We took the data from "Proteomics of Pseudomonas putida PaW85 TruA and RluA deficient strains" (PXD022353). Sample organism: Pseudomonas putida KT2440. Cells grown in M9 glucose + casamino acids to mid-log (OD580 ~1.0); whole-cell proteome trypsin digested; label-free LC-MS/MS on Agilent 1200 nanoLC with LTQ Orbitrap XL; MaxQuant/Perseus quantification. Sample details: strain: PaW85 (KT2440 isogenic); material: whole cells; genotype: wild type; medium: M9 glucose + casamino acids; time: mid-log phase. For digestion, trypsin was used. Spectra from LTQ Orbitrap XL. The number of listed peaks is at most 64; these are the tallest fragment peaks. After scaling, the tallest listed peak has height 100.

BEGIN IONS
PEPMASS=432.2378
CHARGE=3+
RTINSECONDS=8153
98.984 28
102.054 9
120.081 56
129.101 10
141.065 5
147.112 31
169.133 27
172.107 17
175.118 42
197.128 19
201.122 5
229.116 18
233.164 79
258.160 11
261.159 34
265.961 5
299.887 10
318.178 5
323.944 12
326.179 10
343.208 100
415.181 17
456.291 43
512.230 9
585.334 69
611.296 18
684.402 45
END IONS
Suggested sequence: ADLDPVVEIPAR
Estimated confidence: 0.99
Modified residues: none
Formula: C57H95N15O19
Theoretical neutral mass: 1293.6929 Da
Mass error: -1.0 ppm
Bonds covered: 7 of 11
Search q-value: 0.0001
From protein: UDP-3-O-acyl-N-acetylglucosamine deacetylase (lpxC, Q88N71)
Location: 42-53
Taxon: Pseudomonas putida
Ions assigned: 102.054 imm. E, 169.133 int. PV-28, 172.107 y3^2+, 175.118 y1, 197.128 int. PV, 201.122 int. DL-28, 229.116 int. DL, 326.179 y3-17, 343.208 y3, 415.181 b4, 456.291 y4, 512.230 b5, 585.334 y5, 611.296 b6, 684.402 y6